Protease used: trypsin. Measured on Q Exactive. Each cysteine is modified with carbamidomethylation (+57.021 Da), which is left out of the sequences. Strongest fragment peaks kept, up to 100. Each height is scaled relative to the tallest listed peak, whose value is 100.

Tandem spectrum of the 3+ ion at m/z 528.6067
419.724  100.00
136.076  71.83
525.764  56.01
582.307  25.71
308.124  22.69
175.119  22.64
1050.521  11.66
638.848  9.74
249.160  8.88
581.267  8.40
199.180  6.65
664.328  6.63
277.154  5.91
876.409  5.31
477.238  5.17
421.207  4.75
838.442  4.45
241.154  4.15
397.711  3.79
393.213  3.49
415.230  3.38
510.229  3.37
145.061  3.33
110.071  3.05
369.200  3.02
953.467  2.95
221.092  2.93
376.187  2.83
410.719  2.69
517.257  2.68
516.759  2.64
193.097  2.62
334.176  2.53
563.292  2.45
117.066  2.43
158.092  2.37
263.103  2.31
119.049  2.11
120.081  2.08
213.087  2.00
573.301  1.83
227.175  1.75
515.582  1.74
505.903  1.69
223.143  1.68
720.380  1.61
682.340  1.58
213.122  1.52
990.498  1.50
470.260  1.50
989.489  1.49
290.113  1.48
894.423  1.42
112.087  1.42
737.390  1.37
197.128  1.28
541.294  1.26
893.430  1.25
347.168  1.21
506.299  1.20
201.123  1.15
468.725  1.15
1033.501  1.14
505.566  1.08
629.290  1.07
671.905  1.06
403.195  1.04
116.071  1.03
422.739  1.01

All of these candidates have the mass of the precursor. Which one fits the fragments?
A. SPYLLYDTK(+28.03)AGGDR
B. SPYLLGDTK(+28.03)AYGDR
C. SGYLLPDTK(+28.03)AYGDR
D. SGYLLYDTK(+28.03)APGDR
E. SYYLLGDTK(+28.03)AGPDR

The answer is C, SGYLLPDTK(+28.03)AYGDR. b and y ion matches: 4 for A, 10 for B, 18 for C, 10 for D and 1 for E.

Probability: 90%
Ion assignments: 175.119: y1; 347.168: y3; 510.229: y4; 581.267: y5; 737.390: y6; 369.200: y6^2; 838.442: y7; 419.724: y7^2; 953.467: y8; 477.238: y8^2; 1050.521: y9; 525.764: y9^2; 582.307: y10^2; 638.848: y11^2; 720.380: y12^2; 145.061: b2; 308.124: b3; 421.207: b4; 158.092: y1-NH3; 410.719: y7-H2O^2; 468.725: y8-NH3^2; 1033.501: y9-NH3; 516.759: y9-H2O^2; 573.301: y10-H2O^2; 290.113: b3-H2O; 403.195: b4-H2O; 117.066: a2; 393.213: a4; 193.097: int GY-CO; 199.180: int LL-CO; 213.087: int PD; 221.092: int GY; 227.175: int LL; 249.160: int YL-CO; 277.154: int YL; 334.176: int GYL; 470.260: int PDTK(+28.03); 541.294: int PDTK(+28.03)A; 112.087: immonium R-NH3; 136.076: immonium Y; 517.257: y9-H2O^2 isotope